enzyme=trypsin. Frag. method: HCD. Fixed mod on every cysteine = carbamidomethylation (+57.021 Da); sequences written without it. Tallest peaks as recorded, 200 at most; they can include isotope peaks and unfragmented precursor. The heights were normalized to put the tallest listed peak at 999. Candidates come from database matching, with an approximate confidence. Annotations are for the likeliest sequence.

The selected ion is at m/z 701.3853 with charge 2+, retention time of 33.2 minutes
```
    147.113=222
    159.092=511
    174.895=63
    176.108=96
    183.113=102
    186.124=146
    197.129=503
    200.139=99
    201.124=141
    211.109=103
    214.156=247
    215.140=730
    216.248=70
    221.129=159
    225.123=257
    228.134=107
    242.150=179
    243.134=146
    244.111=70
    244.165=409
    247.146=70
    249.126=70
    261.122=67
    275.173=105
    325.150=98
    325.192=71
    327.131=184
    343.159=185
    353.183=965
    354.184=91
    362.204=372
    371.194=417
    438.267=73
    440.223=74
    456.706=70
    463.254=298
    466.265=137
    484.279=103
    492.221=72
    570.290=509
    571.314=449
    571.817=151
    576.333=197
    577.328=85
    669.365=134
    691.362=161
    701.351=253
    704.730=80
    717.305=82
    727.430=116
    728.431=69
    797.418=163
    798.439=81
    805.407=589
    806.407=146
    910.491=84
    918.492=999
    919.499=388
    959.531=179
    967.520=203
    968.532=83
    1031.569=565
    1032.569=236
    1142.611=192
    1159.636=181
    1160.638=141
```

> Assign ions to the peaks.
y1 = 147.113, y2 = 275.173, y3 = 362.204, y4 = 463.254, y5 = 576.333, y6 = 691.362, y7 = 805.407, y8 = 918.492, y9 = 1031.569, y10 = 1159.636, b2 = 243.134, b3 = 371.194, b4 = 484.279, y10-NH3 = 1142.611, y10-H2O^2 = 571.314, b2-H2O = 225.123, b3-H2O = 353.183, b4-H2O = 466.265, a2 = 215.140, int. LN-CO = 200.139, int. IQ-CO = 214.156, int. LN = 228.134, int. IQ = 242.150, int. LND = 343.159, b3-H2O M+1 = 354.184, y10-H2O^2 M+1 = 571.817, y7 M+1 = 806.407, y8 M+1 = 919.499, y9 M+1 = 1032.569, y10 M+1 = 1160.638

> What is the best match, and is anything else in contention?
EIQILNDLTSQK [confident, 99%]

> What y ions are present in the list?
y1, y2, y3, y4, y5, y6, y7, y8, y9 and y10.

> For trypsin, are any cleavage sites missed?
None.

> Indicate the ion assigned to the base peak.
m/z 918.492 is y8: the last 8 residues (LNDLTSQK), charge 1+.